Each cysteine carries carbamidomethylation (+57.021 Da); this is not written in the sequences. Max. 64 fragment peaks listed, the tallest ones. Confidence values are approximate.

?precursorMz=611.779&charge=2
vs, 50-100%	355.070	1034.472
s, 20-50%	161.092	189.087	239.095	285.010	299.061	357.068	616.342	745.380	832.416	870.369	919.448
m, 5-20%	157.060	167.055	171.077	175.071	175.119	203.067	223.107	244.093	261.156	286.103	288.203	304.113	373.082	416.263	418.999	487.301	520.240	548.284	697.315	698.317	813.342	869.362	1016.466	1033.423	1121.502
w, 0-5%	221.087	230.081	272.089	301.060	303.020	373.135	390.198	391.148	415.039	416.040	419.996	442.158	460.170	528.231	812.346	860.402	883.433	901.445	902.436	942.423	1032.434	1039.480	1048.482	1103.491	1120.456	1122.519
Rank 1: TSDSSEEAQLR - favoured
What each peak is: 1034.472 (y9), 161.092 (a2), 745.380 (y6), 919.448 (y8), 832.416 (y7), 189.087 (b2), 616.342 (y5), 487.301 (y4), 286.103 (b3-H2O), 304.113 (b3), 171.077 (b2-H2O), 175.119 (y1), 175.071 (SS internal), 1121.502 (y10), 288.203 (y2), 203.067 (SD internal), 416.263 (y3), 157.060 (SS-H2O internal), 1016.466 (y9-H2O), 1103.491 (y10-H2O), 460.170 (b5-H2O), 373.135 (b4-H2O), 391.148 (b4), 901.445 (y8-H2O), 902.436 (y8-NH3)

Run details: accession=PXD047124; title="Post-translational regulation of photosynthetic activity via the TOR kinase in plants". organism=Nicotiana benthamiana. The sample: material: leaf; treatment: biotin labelling; time: 2 h; extract: streptavidin enrichment of biotinylated proteins. Proteins were cut into peptides with trypsin. MS/MS on Q Exactive, fragmentation by HCD.